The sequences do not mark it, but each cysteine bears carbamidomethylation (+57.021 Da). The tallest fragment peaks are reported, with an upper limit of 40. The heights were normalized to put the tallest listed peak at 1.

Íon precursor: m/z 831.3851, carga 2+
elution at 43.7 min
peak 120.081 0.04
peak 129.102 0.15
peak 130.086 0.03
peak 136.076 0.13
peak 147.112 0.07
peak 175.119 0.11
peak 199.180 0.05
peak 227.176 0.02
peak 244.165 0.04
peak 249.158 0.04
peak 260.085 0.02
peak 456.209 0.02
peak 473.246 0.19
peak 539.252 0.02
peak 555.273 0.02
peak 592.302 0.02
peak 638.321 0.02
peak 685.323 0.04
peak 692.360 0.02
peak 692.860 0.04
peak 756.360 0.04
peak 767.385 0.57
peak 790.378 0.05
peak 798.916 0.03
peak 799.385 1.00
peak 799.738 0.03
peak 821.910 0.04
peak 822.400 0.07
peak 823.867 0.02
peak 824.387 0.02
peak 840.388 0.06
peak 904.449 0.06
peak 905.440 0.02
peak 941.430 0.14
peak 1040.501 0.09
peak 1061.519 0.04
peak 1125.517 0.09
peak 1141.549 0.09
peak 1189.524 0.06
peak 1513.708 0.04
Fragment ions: y1 +R (175.119), y4 +NPS (473.246), y6 +PD (685.323), b9 (1189.524), y7-NH3 (824.387), b9-CH4SO (1125.517), precursor-CH4SO²⁺ (799.385)
Rank 1: (ac)-M(ox)EM(ox)ELIRPDNPSR, probability 90%
Mods: acetylation on the N-terminus, oxidation on M1 and oxidation on M3
Theoretical neutral mass: 1660.7549 Da
Explained intensity: 42%
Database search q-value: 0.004
Protein: Cystathionine beta-synthase (100115316, A0A7M7GAW2)
Position in protein: 1-13
Neutral mass: 1660.756 Da

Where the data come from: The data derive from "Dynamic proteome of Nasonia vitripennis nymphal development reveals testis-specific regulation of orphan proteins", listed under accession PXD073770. The sample under study is from Nasonia vitripennis. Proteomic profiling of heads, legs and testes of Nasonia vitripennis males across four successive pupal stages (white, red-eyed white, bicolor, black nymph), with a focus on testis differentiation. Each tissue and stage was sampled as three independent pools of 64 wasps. The digestion used trypsin. The spectra were recorded on Q Exactive HF.